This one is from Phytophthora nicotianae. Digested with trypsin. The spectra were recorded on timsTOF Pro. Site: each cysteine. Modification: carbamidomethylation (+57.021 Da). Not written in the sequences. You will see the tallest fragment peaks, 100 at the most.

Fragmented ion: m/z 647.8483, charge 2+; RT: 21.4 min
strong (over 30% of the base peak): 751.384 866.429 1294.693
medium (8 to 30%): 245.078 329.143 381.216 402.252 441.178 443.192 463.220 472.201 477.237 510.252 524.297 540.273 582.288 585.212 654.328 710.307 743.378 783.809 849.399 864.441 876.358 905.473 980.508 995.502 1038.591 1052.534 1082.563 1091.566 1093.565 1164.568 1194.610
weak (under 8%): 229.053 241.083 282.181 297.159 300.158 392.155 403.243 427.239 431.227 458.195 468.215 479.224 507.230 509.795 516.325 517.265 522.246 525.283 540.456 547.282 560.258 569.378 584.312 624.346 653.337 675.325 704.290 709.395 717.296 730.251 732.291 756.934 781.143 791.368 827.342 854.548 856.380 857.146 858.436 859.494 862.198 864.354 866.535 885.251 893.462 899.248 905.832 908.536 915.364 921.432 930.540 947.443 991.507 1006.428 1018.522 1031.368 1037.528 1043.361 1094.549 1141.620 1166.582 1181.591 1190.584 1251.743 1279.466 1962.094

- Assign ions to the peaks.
  282.18 -> b3-H2O, 403.24 -> a4, 431.23 -> b4, 517.27 -> y5, 654.33 -> y6, 751.38 -> y7, 893.46 -> b8, 995.50 -> y9, 1091.57 -> b10, 1294.69 -> parent

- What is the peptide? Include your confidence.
  VSIMLPHDPTGK
Estimated confidence: high